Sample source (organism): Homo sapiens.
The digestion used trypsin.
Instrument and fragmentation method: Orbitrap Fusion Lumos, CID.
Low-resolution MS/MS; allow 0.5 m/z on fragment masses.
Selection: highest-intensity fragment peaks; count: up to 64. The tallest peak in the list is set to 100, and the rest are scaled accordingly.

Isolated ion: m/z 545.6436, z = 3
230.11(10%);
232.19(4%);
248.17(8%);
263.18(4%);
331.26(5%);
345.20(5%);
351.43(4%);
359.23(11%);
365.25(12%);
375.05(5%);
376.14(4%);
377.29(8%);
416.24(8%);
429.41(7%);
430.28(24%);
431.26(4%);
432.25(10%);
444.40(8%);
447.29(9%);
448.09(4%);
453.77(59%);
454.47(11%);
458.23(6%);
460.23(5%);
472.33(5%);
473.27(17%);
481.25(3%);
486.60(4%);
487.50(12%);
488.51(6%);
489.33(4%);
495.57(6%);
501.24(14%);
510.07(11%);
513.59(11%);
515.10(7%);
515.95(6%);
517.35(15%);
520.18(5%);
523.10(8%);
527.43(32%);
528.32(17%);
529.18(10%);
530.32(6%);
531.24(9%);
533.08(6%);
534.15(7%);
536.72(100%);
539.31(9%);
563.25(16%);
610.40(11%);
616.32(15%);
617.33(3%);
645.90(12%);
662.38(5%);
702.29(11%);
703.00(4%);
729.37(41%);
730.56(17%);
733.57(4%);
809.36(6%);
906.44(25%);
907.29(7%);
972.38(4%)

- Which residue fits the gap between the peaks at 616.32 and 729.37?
  The gap equals 113.05 and corresponds to leucine or isoleucine (L/I), which has a residue mass of 113.08.

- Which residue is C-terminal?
  R, arginine.

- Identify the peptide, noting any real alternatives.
  [TMT6plex]-EQEIPFVFALGR
Confidence in the match: 0.99

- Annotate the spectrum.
  232.19 [y2], 345.20 [y3], 416.24 [y4], 563.25 [y5], 662.38 [y6], 906.44 [y8], 453.77 [y8++], 359.23 [b1], 616.32 [b3], 729.37 [b4], 487.50 [b6++], 536.72 [b7++], 610.40 [b8++], 645.90 [b9++], 702.29 [b10++], 331.26 [a1], 617.33 [b3 M+1], 730.56 [b4 M+1], 907.29 [y8 M+1]

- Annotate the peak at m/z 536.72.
  That's b7++ at m/z 536.72, in other words the first 7 residues (EQEIPFV), charge 2+.

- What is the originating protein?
  Selenocysteine insertion sequence-binding protein 2-like (SECISBP2L, Q93073), residues 765 to 776.

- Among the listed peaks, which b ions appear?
  b1, b3, b4, b6, b7, b8, b9 and b10.

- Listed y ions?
  y2, y3, y4, y5, y6 and y8.